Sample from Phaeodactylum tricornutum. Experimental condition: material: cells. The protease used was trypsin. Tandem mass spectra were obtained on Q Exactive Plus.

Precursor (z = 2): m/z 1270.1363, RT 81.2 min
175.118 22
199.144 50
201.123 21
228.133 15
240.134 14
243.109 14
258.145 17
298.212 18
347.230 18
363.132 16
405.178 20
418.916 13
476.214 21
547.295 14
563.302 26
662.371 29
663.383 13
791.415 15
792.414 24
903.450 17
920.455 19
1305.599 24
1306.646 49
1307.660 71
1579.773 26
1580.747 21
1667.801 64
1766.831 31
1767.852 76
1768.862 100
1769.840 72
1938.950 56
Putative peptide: VVVTGM(+15.99)GITSC(+57.02)LGNTLEEVTDSLK
Reliability: probable
Alternative assignments: none
Modifications: oxidation on M6 and carbamidomethylation on C11
Elemental formula: C106H183N27O40S2
Precursor error: +0.9 ppm
Share of listed intensity explained: 27%
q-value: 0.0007
Organism: Phaeodactylum tricornutum
Order not shown by the fragments: T4-I8, T9-L16, T20-D21, S22-K24
Labelled peaks:
b2+	199.144
y16+	1766.831
y6+	662.371
y5+	563.302
VTGM(+15.99) internal	405.178
y8+	920.455
b3+	298.212
y3+	347.230
VTG internal	258.145
TGM(+15.99)G internal	363.132
y7+	791.415
VTG-H2O internal	240.134